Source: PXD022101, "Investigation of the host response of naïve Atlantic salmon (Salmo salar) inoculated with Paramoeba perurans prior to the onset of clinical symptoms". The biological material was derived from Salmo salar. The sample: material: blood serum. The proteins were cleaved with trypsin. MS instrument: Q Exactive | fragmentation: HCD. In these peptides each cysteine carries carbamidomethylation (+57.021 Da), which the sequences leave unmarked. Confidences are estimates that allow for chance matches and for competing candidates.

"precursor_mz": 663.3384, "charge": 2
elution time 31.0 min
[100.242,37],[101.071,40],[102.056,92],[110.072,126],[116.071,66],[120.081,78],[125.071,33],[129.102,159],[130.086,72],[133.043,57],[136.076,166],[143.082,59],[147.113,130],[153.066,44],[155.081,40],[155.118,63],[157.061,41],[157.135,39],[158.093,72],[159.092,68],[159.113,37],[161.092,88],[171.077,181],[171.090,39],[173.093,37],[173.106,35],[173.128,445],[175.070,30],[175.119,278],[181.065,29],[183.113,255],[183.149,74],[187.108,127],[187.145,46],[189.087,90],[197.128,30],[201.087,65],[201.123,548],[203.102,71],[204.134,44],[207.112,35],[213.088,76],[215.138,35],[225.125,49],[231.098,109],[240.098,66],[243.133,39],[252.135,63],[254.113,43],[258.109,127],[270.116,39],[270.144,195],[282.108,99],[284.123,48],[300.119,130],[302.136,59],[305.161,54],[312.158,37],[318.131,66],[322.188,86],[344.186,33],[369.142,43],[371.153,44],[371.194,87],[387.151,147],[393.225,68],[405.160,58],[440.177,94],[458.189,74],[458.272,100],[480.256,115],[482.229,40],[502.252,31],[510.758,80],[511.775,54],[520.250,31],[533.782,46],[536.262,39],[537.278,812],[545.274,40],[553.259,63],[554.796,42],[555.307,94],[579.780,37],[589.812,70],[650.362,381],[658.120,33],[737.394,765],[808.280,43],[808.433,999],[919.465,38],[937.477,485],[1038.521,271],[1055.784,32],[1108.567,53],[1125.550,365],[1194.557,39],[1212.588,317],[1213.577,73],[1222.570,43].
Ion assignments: 175.119 -> y1 +R, 322.188 -> y2 +F, 393.225 -> y3 +A, 480.256 -> y4 +S, 537.278 -> y5 +G, 650.362 -> y6 +L, 737.394 -> y7 +S, 808.433 -> y8 +A, 937.477 -> y9 +E, 1038.521 -> y10 +T, 1125.550 -> y11 +S, 1212.588 -> y12 +S, 201.123 -> b2 +IS, 158.093 -> y1-NH3, 305.161 -> y2-NH3, 520.250 -> y5-NH3, 919.465 -> y9-H2O, 510.758 -> y10-H2O(2+), 183.113 -> b2-H2O, 270.144 -> b3-H2O, 371.194 -> b4-H2O, 173.128 -> a2, 157.061 -> internal SS-H2O, 161.092 -> internal ST-CO, 171.077 -> internal ST-H2O, 173.093 -> internal EA-CO, 175.070 -> internal SS, 189.087 -> internal ST, 201.087 -> internal EA, 203.102 -> internal TE-CO, 213.088 -> internal TE-H2O, 231.098 -> internal TE, 284.123 -> internal TEA-H2O, 300.119 -> internal STE-H2O, 302.136 -> internal TEA, 318.131 -> internal STE, 405.160 -> internal SSTE, 102.056 -> imm. E, 120.081 -> imm. F
Match: ISSTEASLGSAFR (high)
Modifications: none | Monoisotopic mass: 1324.6623 Da | Share of listed intensity explained: 69% | Backbone bonds with an ion: 12 of 12 | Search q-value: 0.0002 | Species: Salmo salar | Order not shown by the fragments: none